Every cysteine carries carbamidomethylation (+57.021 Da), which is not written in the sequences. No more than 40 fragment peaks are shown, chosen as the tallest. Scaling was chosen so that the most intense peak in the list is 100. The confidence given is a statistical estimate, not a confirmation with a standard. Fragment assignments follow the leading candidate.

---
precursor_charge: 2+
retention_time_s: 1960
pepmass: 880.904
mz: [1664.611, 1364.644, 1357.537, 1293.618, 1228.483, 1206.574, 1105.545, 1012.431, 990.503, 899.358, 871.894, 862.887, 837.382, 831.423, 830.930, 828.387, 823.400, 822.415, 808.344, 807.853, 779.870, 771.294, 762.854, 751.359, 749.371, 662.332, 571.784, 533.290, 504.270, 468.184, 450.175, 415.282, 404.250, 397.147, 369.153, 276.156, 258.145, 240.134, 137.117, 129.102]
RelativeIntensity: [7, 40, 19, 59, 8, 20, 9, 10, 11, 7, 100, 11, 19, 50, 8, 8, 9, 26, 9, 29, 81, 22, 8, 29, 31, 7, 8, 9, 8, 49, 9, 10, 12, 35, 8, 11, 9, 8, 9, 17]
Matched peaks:
129.102,y1-H2O
258.145,y2-H2O
276.156,y2
369.153,a4
397.147,b4
404.250,y3
450.175,b9^2+
468.184,b5
533.290,y4
662.332,y5
749.371,y6
751.359,y13^2+
771.294,b8
779.870,y14^2+
807.853,b15^2+
828.387,y15-H2O^2+
837.382,y15^2+
871.894,precursor-H2O^2+
899.358,b9
990.503,y8
1012.431,b10
1105.545,y9
1206.574,y10
1293.618,y11
1357.537,b13
1364.644,y12
Match: SN[Deamidated]GHASTDQLSEEKEK, firm, 99%
Modifications: deamidation on N2 | Theoretical neutral mass: 1759.7861 Da | Bonds covered: 15 of 15 | Protein's organism: Homo sapiens | Order not fixed by the main ion series: none

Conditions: organism=Homo sapiens. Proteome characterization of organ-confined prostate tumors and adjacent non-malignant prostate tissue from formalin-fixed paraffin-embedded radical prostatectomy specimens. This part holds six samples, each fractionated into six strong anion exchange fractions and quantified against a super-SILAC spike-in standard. Sample details: material: prostate tissue, FFPE radical prostatectomy; extract: whole cell protein extract, FASP digest; method: super-SILAC spike-in, SAX fractionation, Q Exactive. The protease used was trypsin. Ion dissociation was performed by HCD.